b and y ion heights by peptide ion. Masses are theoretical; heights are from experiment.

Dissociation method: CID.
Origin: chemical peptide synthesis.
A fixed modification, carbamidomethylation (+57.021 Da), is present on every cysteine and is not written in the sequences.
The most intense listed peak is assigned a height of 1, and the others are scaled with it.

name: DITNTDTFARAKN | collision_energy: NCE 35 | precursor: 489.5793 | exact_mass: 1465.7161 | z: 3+
Mass	RelativeIntensity	Annotation
229.12	0.080	b2+
330.17	0.010	b3+
404.23	0.030	y7++
461.74	0.020	y8++
512.26	0.020	y9++
569.29	0.110	y10++
619.81	1.000	y11++

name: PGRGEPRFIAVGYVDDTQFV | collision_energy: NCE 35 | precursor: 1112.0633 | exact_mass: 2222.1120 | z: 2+
Mass	RelativeIntensity	Annotation
497.25	0.200	b5+
541.30	0.020	b10++
590.83	0.030	b11++
700.88	0.010	b13++
724.31	0.010	y6+
750.40	0.030	b7+
807.92	0.890	b15++
865.44	1.000	b16++
897.47	0.010	b8+
979.99	0.030	b18++
1010.55	0.010	b9+
1035.03	0.050	y18++
1043.47	0.020	y9+
1053.52	0.080	b19++
1063.54	0.080	y19++
1081.59	0.040	b10+
1180.66	0.010	b11+
1726.88	0.190	y15+
1729.87	0.010	b16+
1912.94	0.010	y17+

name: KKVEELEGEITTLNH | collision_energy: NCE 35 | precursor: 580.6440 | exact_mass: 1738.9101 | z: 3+
Mass	RelativeIntensity	Annotation
242.63	0.010	y4++
243.16	0.070	b4++
257.20	0.020	b2+
270.12	0.140	y2+
293.15	0.050	y5++
349.70	0.080	y6++
356.27	0.040	b3+
364.22	0.040	b6++
383.20	0.250	y3+
428.74	0.310	b7++
442.73	0.030	y8++
457.25	0.150	b8++
484.25	0.660	y4+
485.31	0.280	b4+
507.25	0.100	y9++
521.77	1.000	b9++
563.79	0.120	y10++
585.30	0.690	y5+
614.35	0.140	b5+
628.84	0.430	b11++
679.36	0.290	b12++
692.83	0.020	y12++
698.38	0.630	y6+
727.43	0.280	b6+
735.91	0.180	b13++
742.37	0.020	y13++
792.93	0.240	b14++
806.41	0.090	y14++
827.43	0.100	y7+
856.48	0.260	b7+
884.45	0.340	y8+
913.50	0.110	b8+
1013.49	0.040	y9+
1042.54	0.260	b9+
1155.63	0.050	b10+

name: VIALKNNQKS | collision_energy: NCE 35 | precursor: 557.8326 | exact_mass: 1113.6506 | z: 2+
Mass	RelativeIntensity	Annotation
213.16	0.250	b2+
234.14	0.060	y2+
284.20	0.210	b3+
359.70	0.040	y6++
362.20	0.020	y3+
377.23	0.020	b7++
397.28	0.060	b4+
416.24	0.070	y7++
441.26	0.060	b8++
451.76	0.990	y8++
476.25	0.090	y4+
505.31	1.000	b9++
508.30	0.350	y9++
525.38	0.360	b5+
590.29	0.220	y5+
639.42	0.030	b6+
718.38	0.320	y6+
753.46	0.100	b7+
831.47	0.220	y7+
881.52	0.240	b8+
902.51	0.660	y8+
1009.62	0.010	b9+